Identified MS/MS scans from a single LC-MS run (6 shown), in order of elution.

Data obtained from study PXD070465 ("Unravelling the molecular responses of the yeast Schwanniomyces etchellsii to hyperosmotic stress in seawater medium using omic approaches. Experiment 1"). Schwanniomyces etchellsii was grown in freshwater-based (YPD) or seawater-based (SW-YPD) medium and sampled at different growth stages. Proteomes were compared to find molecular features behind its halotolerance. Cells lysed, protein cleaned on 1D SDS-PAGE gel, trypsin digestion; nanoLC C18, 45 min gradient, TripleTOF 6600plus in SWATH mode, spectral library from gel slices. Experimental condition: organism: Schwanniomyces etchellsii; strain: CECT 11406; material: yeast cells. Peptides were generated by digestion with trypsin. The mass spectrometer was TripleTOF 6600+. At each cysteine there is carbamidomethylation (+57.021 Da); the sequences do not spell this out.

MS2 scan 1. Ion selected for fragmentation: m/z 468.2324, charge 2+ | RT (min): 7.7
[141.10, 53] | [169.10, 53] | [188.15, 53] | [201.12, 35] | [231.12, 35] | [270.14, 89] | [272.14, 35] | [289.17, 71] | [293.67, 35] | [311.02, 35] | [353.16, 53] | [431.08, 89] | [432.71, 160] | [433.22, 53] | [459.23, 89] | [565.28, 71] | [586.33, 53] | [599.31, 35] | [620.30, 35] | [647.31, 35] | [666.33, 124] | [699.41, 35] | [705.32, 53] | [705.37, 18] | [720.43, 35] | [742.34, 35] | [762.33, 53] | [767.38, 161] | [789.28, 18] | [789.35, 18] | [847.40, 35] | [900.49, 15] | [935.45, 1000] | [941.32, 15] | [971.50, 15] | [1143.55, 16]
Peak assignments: 289.17: y2 +NR, 565.28: y4 +FE, 666.33: y5 +T, 767.38: y6 +T, 432.71: y7^2 +P, 169.10: b2 +AP, 270.14: b3 +T, 647.31: b6 +TFE, 272.14: y2-NH3, 847.40: y7-NH3, 459.23: prec-H2O^2
Best candidate: APTTFENR - 99%
Molecular formula: C40H62N12O14
Precursor error: -0.6 ppm
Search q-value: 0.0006
Residues whose order the peaks leave open: F5-E6, N7-R8

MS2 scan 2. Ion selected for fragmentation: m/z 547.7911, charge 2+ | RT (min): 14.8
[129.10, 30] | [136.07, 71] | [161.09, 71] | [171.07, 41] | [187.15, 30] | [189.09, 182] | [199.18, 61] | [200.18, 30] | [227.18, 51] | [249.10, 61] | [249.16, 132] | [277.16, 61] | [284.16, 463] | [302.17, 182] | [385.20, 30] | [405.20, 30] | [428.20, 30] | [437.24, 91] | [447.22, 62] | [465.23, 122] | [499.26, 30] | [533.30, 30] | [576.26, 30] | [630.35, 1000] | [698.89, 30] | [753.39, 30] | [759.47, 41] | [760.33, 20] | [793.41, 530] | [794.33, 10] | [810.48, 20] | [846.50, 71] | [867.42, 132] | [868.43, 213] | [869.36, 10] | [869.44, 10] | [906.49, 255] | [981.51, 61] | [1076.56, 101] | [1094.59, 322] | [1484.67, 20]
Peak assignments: 533.30: y5, 630.35: y6 +P, 793.41: y7 +Y, 906.49: y8 +L, 189.09: b2 +ST, 302.17: b3 +L, 465.23: b4 +Y, 284.16: b3-H2O, 447.22: b4-H2O, 161.09: a2, 437.24: a4, 249.16: internal-LY-CO, 277.16: internal-LY, 136.07: Imm-Y
Best candidate: STLYPSDIAK - 90%
Molecular formula: C49H79N11O17
Precursor error: +1.9 ppm
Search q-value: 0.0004
Residues whose order the peaks leave open: S1-T2, S6-K10

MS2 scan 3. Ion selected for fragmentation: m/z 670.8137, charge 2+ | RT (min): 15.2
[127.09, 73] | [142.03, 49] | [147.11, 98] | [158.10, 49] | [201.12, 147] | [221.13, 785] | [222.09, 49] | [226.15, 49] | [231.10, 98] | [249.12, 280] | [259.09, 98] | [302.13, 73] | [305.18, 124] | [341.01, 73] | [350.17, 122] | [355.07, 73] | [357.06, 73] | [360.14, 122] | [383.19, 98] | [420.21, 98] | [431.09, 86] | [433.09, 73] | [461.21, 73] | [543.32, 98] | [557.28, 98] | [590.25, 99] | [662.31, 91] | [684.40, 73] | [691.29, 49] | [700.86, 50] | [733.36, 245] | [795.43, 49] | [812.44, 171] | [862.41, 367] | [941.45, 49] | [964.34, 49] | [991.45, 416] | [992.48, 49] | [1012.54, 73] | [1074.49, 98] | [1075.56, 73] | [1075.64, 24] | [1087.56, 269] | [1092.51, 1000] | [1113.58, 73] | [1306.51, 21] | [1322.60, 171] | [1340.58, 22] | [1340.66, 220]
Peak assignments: 147.11: y1 +K, 305.18: y3 +SA, 420.21: y4 +D, 733.36: y7 +EAI, 862.41: y8 +E, 991.45: y9 +E, 1092.51: y10 +T, 249.12: b2 +TF, 350.17: b3 +T, 201.12: y2-NH3, 1074.49: y10-H2O, 461.21: b4-H2O, 590.25: b5-H2O, 221.13: a2, 662.31: prec-NH3^2, 231.10: internal-TE, 259.09: internal-EE
Best candidate: TFTEEEAIDSAK - 99%
Molecular formula: C57H89N13O24
Precursor error: -1.1 ppm
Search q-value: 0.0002
Residues whose order the peaks leave open: T1-F2, E6-I8, S10-A11

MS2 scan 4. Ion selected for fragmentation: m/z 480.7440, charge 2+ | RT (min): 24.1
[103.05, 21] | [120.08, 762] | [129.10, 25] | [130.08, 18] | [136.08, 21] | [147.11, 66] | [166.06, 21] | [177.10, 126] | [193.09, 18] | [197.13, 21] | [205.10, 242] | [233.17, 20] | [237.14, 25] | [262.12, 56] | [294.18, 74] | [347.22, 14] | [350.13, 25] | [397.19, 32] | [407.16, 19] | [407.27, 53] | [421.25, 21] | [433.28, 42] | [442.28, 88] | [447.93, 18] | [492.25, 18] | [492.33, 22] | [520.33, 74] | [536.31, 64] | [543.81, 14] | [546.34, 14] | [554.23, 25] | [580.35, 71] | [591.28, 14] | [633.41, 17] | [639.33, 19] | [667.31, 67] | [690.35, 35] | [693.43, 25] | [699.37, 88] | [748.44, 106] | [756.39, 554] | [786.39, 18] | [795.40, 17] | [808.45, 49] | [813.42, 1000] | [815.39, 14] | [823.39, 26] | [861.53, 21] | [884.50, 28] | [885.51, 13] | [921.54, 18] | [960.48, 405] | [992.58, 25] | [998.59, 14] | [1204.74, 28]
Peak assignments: 147.11: y1 +K, 294.18: y2 +F, 407.27: y3 +L, 536.31: y4 +E, 699.37: y5 +Y, 756.39: y6 +G, 813.42: y7 +G, 205.10: b2 +FG, 262.12: b3 +G, 667.31: b6 +YEL, 129.10: y1-H2O, 795.40: y7-H2O, 177.10: a2, 960.48: prec, 350.13: internal-GYE, 407.16: internal-GGYE, 120.08: Imm-F, 136.08: Imm-Y
Best candidate: FGGYELFK - 99%
Molecular formula: C48H65N9O12
Precursor error: -1.9 ppm
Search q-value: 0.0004
Residues whose order the peaks leave open: none

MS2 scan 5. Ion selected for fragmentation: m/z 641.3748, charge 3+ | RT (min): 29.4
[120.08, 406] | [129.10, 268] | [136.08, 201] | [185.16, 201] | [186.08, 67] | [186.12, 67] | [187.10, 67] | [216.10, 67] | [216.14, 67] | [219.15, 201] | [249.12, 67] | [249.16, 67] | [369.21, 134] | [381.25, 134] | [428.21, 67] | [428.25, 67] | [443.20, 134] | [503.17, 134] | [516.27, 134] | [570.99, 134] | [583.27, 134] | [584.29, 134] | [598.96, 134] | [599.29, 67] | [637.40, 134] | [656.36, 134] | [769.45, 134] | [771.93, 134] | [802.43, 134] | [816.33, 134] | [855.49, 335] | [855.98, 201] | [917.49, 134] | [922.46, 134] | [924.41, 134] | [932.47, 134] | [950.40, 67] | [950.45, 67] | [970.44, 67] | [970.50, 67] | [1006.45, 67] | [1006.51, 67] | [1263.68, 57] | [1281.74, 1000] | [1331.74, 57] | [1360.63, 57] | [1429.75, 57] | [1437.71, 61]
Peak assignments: 802.43: y6, 917.49: y7 +D, 855.49: y15^2, 381.25: b4, 656.36: y11-H2O^2, 185.16: a2
Best candidate: IVPALVNGLKDEQWIVK - 90%
Molecular formula: C90H148N22O24
Precursor error: -0.6 ppm
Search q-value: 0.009
Residues whose order the peaks leave open: I1-V2, P3-A4, L5-K10, E12-K17

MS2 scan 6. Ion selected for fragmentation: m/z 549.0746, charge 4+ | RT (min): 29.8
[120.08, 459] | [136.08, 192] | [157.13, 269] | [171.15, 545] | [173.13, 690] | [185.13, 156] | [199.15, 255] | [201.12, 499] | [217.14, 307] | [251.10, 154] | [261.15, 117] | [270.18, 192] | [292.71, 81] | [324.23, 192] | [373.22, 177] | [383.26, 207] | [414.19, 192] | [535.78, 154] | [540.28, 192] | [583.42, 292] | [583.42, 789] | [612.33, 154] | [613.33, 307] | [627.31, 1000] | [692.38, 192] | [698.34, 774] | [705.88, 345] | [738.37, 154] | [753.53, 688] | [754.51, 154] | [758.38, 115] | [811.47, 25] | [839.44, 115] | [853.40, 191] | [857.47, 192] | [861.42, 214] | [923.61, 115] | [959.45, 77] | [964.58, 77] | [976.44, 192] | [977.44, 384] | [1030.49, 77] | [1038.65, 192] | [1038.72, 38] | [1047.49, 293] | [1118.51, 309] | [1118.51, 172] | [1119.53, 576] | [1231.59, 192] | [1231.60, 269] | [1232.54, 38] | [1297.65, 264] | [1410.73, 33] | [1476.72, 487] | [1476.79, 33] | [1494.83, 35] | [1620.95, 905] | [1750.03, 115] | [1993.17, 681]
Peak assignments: 583.42: y5, 753.53: y7 +GL, 1038.65: y10 +DAV, 1620.95: y15, 1993.17: y18 +PFK, 201.12: b2 +LS, 839.44: b7-NH3, 627.31: b11-NH3^2, 173.13: a2, 270.18: a3, 324.23: internal-LPI, 373.22: internal-PFK, 120.08: Imm-F
Best candidate: LSPFKPWNGKDAVGLPILIK - 90%
Molecular formula: C106H169N25O25
Precursor error: -1.3 ppm
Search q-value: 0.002
Residues whose order the peaks leave open: L1-S2, P3-K5, P6-K10, D11-V13, G14-L15, P16-K20